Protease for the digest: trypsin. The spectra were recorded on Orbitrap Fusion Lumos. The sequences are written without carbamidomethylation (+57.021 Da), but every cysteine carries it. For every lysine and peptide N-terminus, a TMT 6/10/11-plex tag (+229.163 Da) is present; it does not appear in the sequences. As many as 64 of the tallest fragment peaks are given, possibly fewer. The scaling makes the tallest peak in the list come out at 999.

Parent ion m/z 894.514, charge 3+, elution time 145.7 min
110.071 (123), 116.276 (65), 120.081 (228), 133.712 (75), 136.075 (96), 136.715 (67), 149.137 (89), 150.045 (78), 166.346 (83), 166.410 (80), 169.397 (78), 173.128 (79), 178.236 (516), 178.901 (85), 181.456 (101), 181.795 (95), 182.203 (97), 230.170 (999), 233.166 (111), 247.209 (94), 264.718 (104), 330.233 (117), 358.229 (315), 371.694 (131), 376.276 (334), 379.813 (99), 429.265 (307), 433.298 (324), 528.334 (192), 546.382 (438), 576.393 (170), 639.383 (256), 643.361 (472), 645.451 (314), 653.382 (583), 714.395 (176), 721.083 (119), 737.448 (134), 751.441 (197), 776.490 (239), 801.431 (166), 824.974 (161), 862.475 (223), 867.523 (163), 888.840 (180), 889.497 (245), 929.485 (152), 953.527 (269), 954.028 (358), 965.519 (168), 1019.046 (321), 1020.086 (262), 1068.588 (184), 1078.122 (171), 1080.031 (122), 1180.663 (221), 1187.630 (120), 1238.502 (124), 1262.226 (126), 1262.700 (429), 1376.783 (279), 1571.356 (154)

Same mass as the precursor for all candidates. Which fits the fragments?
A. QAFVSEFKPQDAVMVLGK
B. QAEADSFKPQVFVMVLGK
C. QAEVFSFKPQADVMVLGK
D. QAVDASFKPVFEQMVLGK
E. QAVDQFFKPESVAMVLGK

Pick D, QAVDASFKPVFEQMVLGK. Totals of matched b and y ions: 10 for A, 10 for B, 10 for C, 22 for D and 14 for E.

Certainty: confident
Peak annotations:
mz,ion
376.28,y(1) +K
433.30,y(2) +G
546.38,y(3) +L
645.45,y(4) +V
776.49,y(5) +M
1180.66,y(8) +FEQ
1376.78,y(10) +PV
867.52,y(11)(2+) +K
1020.09,y(14)(2+) +ASF
358.23,b(1) +Q
429.27,b(2) +A
528.33,b(3) +V
643.36,b(4) +D
714.40,b(5) +A
801.43,b(6) +S
653.38,b(8)(2+) +FK
751.44,b(10)(2+) +PV
824.97,b(11)(2+) +F
889.50,b(12)(2+) +E
953.53,b(13)(2+) +Q
1019.05,b(14)(2+) +M
1068.59,b(15)(2+) +V
1262.70,y(9)-NH3
330.23,a(1)
888.84,p-NH3(3+)
120.08,F immonium
230.17,tag ion
954.03,b(13)(2+)+i